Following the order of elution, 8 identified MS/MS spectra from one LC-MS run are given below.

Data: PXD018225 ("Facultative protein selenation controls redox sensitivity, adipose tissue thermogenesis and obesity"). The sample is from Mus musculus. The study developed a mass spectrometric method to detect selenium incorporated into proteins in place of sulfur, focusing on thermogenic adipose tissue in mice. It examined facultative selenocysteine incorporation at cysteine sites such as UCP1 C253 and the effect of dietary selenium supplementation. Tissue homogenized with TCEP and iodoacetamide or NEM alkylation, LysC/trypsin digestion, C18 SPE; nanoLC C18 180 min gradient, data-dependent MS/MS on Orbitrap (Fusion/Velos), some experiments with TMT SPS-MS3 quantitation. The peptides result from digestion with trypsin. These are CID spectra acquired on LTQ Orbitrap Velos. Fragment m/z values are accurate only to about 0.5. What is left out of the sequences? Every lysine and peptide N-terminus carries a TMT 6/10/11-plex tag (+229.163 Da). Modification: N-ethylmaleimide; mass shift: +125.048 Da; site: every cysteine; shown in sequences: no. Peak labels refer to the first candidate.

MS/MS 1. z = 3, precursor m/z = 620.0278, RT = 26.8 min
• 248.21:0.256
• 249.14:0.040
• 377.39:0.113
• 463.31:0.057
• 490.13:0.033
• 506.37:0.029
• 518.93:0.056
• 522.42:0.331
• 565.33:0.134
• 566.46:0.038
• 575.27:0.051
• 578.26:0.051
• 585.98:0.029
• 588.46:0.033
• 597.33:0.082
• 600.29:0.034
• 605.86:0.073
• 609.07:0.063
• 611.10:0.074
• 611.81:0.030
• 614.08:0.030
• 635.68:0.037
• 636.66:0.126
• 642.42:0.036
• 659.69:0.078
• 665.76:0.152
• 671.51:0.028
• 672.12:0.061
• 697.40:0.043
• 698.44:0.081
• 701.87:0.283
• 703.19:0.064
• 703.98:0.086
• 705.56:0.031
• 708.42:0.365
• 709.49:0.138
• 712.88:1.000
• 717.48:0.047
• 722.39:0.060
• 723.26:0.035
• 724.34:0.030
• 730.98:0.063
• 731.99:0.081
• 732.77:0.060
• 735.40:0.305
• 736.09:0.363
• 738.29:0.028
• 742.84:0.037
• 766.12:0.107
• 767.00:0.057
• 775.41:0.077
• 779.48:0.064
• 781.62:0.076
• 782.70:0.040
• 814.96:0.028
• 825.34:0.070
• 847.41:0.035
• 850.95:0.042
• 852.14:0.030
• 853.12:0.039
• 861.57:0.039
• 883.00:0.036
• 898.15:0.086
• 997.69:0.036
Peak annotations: {"463.31": "y2+", "578.26": "y3+", "611.81": "y9++", "636.66": "b3+", "518.93": "b7++", "698.44": "b10++"}
Proposed peptide: HRLEAISIMDSK
Chance of being right: 0.90
Intensity explained: 6%
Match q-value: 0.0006
Order taken from the database: H1-L3, E4-S7, I8-M9, S11-K12

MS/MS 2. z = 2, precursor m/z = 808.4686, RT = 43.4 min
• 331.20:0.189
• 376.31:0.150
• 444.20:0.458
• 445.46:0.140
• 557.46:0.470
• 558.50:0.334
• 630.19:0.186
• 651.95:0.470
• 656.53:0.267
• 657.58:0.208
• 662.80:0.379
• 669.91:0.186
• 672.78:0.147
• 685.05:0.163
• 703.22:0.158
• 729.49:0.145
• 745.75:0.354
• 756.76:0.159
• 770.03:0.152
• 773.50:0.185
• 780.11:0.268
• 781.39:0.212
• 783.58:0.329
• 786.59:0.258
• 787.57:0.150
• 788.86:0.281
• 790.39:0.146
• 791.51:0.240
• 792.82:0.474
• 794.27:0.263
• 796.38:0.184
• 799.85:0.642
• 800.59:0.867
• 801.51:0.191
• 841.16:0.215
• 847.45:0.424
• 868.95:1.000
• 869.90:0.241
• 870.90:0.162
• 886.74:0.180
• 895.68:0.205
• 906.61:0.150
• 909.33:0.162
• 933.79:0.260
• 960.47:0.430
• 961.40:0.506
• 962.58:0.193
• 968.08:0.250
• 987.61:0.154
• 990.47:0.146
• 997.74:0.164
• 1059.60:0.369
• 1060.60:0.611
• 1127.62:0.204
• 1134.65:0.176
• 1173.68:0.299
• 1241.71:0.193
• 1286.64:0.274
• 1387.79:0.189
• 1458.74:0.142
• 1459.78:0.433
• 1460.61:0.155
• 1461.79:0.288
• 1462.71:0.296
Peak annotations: {"376.31": "y1+", "960.47": "y5+", "1059.60": "y6+", "331.20": "b1+", "557.46": "b3+", "656.53": "b4+", "799.85": "p-H2O++"}
Proposed peptide: TLLVNCQNK
Chance of being right: 0.90
Intensity explained: 14%
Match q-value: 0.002
Order taken from the database: N5-N8

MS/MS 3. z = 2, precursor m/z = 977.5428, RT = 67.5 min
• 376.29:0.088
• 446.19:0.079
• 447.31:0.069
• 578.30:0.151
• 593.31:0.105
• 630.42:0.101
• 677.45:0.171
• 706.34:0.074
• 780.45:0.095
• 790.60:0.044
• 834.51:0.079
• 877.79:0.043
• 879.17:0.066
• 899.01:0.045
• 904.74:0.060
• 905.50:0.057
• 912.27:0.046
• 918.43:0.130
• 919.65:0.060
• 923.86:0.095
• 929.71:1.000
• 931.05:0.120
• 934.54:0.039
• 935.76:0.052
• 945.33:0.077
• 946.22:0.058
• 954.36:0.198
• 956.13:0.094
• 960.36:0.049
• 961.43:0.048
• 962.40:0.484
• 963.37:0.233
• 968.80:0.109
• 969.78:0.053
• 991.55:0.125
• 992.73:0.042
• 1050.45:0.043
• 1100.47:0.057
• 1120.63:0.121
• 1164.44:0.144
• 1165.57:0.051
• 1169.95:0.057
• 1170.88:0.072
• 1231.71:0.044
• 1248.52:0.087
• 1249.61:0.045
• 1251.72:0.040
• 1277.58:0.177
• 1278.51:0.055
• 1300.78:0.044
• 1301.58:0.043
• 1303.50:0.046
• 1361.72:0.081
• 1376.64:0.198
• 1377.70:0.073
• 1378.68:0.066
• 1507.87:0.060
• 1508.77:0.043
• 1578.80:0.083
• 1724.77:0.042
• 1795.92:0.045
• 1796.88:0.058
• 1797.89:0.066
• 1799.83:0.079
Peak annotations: {"376.29": "y1+", "447.31": "y2+", "578.30": "y3+", "677.45": "y4+", "790.60": "y5+", "991.55": "y7+", "1120.63": "y8+", "1248.52": "y9+", "1361.72": "y10+", "446.19": "b2+", "593.31": "b3+", "706.34": "b4+", "834.51": "b5+", "1050.45": "b7+", "1164.44": "b8+", "1277.58": "b9+", "1376.64": "b10+", "1507.87": "b11+", "1578.80": "b12+", "968.80": "p-H2O++", "992.73": "y7+ iso1", "1165.57": "b8+ iso1", "1278.51": "b9+ iso1", "1377.70": "b10+ iso1"}
Proposed peptide: SEFLQESNLVMAK
Chance of being right: 0.99
Intensity explained: 36%
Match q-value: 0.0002
Order taken from the database: S1-E2

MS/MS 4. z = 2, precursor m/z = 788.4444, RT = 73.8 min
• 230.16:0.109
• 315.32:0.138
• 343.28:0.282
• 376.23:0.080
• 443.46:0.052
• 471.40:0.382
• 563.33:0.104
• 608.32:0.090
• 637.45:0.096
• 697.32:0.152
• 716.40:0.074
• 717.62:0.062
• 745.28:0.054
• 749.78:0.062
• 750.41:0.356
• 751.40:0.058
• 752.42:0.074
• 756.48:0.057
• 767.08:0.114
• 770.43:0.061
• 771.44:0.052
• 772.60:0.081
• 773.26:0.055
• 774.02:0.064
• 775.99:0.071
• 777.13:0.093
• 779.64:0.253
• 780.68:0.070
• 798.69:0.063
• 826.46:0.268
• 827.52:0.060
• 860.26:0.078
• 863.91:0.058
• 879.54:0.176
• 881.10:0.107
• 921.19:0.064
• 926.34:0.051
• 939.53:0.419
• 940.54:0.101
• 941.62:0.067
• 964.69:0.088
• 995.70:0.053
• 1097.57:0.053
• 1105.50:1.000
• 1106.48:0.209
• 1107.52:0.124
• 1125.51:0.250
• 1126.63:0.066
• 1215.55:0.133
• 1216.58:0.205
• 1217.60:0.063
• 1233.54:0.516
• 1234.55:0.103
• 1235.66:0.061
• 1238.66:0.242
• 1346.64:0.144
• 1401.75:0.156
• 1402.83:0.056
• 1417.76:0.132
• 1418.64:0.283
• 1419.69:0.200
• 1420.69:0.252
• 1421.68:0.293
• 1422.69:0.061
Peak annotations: {"637.45": "y4+", "750.41": "y5+", "879.54": "y6+", "1105.50": "y8+", "1233.54": "y9+", "343.28": "b1+", "471.40": "b2+", "697.32": "b4+", "826.46": "b5+", "939.53": "b6+", "1125.51": "b7+", "1238.66": "b8+", "1401.75": "b9+", "1215.55": "y9-H2O+", "1216.58": "y9-NH3+", "608.32": "y9-H2O++", "315.32": "a1+", "1097.57": "a7+", "779.64": "p-H2O++", "751.40": "y5+ iso1", "827.52": "b5+ iso1", "940.54": "b6+ iso1", "1106.48": "y8+ iso1", "1126.63": "b7+ iso1", "1217.60": "y9-NH3+ iso1", "1234.55": "y9+ iso1", "1402.83": "b9+ iso1"}
Proposed peptide: IQPEELWLYR
Chance of being right: 0.99
Intensity explained: 62%
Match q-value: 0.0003
Order taken from the database: P3-E4

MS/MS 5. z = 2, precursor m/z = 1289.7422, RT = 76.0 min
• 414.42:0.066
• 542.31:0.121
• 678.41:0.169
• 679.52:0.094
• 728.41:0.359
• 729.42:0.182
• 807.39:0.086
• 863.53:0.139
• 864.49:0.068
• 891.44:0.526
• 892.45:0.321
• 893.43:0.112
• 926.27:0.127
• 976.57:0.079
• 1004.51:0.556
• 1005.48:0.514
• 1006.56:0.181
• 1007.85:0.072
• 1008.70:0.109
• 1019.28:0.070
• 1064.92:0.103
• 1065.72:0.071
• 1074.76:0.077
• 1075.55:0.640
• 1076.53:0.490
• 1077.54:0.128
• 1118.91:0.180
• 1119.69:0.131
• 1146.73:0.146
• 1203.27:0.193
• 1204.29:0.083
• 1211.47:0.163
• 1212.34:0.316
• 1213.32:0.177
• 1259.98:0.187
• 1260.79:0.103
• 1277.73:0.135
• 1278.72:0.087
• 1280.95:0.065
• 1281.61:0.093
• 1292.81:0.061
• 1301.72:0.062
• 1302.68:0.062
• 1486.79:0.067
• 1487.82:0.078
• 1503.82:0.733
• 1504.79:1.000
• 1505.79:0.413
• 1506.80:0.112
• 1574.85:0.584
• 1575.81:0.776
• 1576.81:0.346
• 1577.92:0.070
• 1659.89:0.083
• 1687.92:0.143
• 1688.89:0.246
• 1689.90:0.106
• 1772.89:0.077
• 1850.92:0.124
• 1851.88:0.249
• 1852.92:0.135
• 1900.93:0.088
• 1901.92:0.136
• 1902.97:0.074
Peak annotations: {"678.41": "y5+", "807.39": "y6+", "1277.73": "y8+", "1503.82": "y10+", "1574.85": "y11+", "1687.92": "y12+", "1850.92": "y13+", "926.27": "y13++", "1019.28": "y15++", "1118.91": "y17++", "414.42": "b2+", "542.31": "b3+", "728.41": "b5+", "891.44": "b6+", "1004.51": "b7+", "1075.55": "b8+", "1301.72": "b10+", "1900.93": "b13+", "1486.79": "y10-NH3+", "863.53": "a6+", "976.57": "a7+", "679.52": "y5+ iso1", "729.42": "b5+ iso1", "892.45": "b6+ iso1", "1076.53": "b8+ iso1", "1278.72": "y8+ iso1", "1302.68": "b10+ iso1", "1487.82": "y10-NH3+ iso1"}
Proposed peptide: LAQGEYIAPEKIENIYLR
Chance of being right: 0.99
Intensity explained: 48%
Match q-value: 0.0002
Order taken from the database: G4-E5, P9-E10, K11-I12, N14-R18

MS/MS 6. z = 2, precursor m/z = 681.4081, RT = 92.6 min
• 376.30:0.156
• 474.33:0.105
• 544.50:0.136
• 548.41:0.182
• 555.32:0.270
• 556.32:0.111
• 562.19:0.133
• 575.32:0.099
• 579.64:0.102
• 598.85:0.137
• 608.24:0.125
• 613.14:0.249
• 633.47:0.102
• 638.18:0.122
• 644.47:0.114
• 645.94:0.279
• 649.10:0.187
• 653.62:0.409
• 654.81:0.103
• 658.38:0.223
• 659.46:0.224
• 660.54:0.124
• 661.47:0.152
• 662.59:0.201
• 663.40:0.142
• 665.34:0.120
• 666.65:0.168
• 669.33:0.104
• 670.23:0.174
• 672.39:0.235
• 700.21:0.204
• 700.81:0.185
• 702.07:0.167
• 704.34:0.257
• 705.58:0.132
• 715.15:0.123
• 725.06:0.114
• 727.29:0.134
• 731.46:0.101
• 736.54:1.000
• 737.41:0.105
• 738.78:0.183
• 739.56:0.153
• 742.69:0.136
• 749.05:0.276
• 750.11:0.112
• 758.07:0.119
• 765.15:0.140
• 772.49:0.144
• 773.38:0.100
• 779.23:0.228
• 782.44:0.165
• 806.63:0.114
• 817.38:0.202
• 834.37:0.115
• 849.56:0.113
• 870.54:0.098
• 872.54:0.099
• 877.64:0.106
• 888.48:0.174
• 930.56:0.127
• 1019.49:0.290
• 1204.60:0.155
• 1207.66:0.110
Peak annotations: {"658.38": "y6+", "888.48": "y8+", "1019.49": "y9+", "474.33": "b2+", "575.32": "b3+", "704.34": "b4+", "817.38": "b5+", "930.56": "b6+", "672.39": "p-H2O++"}
Proposed peptide: LMTELLSGIR
Chance of being right: 0.90
Intensity explained: 16%
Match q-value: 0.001
Order taken from the database: S7-R10

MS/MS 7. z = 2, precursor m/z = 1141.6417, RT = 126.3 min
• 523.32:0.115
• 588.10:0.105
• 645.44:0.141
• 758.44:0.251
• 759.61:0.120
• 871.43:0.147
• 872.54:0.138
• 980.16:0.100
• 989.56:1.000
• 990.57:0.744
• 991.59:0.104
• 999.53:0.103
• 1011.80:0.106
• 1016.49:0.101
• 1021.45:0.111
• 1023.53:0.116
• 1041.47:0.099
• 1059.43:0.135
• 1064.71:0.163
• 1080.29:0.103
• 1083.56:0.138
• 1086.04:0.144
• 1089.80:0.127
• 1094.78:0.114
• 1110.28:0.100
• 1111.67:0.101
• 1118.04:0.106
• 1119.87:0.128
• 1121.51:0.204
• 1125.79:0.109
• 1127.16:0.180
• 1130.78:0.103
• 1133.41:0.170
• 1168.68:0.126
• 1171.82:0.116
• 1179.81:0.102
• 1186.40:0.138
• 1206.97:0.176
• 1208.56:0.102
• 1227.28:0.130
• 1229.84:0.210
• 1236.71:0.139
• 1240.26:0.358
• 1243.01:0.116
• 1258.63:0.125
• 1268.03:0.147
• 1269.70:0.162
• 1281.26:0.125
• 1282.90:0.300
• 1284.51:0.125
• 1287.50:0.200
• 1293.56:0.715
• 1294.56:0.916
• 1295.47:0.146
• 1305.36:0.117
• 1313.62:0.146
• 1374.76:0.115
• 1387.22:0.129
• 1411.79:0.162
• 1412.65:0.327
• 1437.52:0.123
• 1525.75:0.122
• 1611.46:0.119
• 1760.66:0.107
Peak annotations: {"523.32": "y2+", "989.56": "y6+", "1411.79": "y10+", "588.10": "b3+", "645.44": "b4+", "758.44": "b5+", "871.43": "b6+", "1293.56": "b10+", "759.61": "b5+ iso1", "990.57": "y6+ iso1"}
Proposed peptide: LNMGILGSYDPQQIFK
Chance of being right: 0.90
Intensity explained: 29%
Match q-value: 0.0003
Order taken from the database: L1-M3, G7-D10, P11-I14, F15-K16

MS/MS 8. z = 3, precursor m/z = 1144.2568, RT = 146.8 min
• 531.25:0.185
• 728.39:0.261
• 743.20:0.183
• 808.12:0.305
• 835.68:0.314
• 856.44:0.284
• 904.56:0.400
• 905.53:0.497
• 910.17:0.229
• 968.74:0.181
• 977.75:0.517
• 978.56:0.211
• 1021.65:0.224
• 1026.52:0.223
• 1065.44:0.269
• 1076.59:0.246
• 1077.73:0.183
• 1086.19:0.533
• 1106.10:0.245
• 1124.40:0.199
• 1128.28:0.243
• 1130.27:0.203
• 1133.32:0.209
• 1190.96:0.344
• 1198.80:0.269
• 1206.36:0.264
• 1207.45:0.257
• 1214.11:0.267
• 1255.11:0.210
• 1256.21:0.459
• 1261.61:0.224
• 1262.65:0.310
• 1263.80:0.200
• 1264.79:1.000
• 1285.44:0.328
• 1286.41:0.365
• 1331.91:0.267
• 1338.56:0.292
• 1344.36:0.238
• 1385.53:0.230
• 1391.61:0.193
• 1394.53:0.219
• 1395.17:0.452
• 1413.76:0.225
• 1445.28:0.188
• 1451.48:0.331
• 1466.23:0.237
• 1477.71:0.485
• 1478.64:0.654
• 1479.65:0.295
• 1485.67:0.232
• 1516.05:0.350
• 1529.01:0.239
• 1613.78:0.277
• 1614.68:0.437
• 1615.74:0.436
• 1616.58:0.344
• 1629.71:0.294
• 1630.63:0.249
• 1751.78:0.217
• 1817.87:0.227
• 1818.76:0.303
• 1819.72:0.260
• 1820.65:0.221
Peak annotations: {"531.25": "y4+", "904.56": "y7+", "1261.61": "y10+", "1477.71": "y12+", "1614.68": "y13+", "808.12": "y13++", "1818.76": "y15+", "910.17": "y15++", "728.39": "b4+", "856.44": "b5+", "1285.44": "b9+", "1413.76": "b10+", "835.68": "b13++", "977.75": "b15++", "1206.36": "b19++", "1394.53": "b22++", "1026.52": "b7-H2O+", "1076.59": "b17-H2O++", "1255.11": "b20-H2O++", "1615.74": "y13+ iso1", "1819.72": "y15+ iso1"}
Proposed peptide: EQQLQSTLQQAQGFHSEIEDFLLELNR
Chance of being right: 0.90
Intensity explained: 33%
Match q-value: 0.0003
Order taken from the database: E1-L4, S6-Q9, A11-Q12, S16-E17, I18-E19, F21-L22, E24-R27